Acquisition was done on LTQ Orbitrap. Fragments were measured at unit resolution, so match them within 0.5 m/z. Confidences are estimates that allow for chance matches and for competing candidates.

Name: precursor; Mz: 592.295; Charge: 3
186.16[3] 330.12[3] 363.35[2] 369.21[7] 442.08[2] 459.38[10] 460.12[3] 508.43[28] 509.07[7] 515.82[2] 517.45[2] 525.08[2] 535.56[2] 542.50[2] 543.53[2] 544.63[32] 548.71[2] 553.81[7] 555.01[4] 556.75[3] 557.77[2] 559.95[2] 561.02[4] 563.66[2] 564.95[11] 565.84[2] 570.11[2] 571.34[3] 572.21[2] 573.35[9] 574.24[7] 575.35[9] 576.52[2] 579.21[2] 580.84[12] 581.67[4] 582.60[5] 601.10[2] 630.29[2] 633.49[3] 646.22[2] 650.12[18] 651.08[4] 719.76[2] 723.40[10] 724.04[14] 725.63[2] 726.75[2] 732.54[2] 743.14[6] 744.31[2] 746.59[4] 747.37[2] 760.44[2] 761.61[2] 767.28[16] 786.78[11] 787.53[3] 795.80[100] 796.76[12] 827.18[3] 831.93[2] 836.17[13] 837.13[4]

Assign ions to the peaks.
y3	369.21
y8++	508.43
y9++	564.95
y11++	650.12
y12++	723.40
y13++	767.28
y14++	795.80
b2	186.16
b4	330.12
b8	760.44
y9-H3PO4++	515.82
y10-H3PO4++	544.63
y14-H3PO4++	746.59
b6-NH3	573.35
b7-NH3	630.29
y8-H3PO4++ or b5-H2O	459.38

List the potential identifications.
NAGSFIGIPREPS(ph)PPR
Confidence in the match: high, 99%

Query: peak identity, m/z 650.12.
The ion observed at m/z 650.12 is y11++. It represents the last 11 residues (IGIPREPSPPR), charge 2+.

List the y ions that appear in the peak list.
y3, y8, y9, y11, y12, y13 and y14.

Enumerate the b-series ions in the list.
b2, b4 and b8.